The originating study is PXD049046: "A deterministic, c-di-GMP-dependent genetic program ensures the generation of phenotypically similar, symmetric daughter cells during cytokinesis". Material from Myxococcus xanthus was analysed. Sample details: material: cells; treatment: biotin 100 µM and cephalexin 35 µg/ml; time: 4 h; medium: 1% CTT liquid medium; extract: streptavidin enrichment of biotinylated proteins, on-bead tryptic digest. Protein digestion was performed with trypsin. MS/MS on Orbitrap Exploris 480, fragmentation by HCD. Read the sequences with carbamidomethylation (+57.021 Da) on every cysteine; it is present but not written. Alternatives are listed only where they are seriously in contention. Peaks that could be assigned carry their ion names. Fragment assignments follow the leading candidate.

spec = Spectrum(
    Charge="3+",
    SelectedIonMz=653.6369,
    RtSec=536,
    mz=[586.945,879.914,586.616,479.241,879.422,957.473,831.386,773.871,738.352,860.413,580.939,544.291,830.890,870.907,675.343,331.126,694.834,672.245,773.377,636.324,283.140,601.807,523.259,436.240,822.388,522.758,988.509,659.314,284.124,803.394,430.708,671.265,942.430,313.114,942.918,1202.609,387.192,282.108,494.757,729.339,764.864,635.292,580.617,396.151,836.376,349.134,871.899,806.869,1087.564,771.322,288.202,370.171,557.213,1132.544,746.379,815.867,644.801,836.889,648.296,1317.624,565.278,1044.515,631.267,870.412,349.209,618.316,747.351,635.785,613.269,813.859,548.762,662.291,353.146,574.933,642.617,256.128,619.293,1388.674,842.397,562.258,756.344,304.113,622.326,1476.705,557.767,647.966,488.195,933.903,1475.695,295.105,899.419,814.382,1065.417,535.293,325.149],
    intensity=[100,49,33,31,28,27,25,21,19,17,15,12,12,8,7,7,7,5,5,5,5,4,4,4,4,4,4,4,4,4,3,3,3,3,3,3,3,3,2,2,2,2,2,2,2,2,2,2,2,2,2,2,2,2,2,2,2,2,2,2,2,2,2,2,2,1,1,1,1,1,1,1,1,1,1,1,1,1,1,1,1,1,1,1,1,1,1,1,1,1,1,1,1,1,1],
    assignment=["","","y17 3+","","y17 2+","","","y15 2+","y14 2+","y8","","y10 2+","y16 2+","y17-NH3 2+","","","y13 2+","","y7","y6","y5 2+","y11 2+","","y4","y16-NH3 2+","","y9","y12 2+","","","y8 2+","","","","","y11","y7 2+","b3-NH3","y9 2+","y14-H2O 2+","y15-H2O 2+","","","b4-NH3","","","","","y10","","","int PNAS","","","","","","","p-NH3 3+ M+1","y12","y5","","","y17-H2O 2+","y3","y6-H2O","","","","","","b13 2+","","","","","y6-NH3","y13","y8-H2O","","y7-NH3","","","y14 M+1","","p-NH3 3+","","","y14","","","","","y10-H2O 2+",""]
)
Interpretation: SNPNASADDVKSHAESTTK (very strong)
Elemental formula: C78H127N25O34; Calculated monoisotopic mass: 1957.8977 Da; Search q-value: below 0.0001
Probable second peptide in the scan: SSSSPGGAGSNELR (2+, m/z 653.30): y2 288.202, b4 349.134, b8 631.267, y6 675.343, y7 746.379, y10 957.473